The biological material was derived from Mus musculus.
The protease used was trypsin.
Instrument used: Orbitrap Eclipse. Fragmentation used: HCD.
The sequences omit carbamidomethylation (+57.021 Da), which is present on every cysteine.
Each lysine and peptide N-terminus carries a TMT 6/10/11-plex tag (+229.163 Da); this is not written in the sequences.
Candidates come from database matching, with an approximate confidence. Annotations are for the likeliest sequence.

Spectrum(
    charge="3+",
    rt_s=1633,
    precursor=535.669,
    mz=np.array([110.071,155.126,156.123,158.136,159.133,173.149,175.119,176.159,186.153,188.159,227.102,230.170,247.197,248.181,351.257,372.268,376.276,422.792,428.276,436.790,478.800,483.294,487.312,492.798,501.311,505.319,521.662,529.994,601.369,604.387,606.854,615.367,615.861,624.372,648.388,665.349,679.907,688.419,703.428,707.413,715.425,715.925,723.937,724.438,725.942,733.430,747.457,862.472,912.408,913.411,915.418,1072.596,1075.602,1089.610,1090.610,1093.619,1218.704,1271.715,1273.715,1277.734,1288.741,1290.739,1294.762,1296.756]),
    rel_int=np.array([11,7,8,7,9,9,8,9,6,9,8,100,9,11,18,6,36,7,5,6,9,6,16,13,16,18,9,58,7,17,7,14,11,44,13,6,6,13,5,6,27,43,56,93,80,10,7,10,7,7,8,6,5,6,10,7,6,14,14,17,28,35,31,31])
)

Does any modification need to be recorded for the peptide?
None to report.

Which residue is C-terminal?
Lysine, K.

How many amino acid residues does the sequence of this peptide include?
7 residues.

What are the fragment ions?
376.276,y1 +K
505.319,y2 +E
604.387,y3 +V
733.430,y4 +E
862.472,y5 +E
372.268,b2++ +KR
436.790,b3++ +E
501.311,b4++ +E
615.367,b6++ +VE
487.312,y2-H2O
715.425,y4-H2O
428.276,b3-NH3++
492.798,b4-NH3++
606.854,b6-NH3++
529.994,prec-NH3+++
230.170,tag ion

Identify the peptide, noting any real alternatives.
KREEVEK (0.99)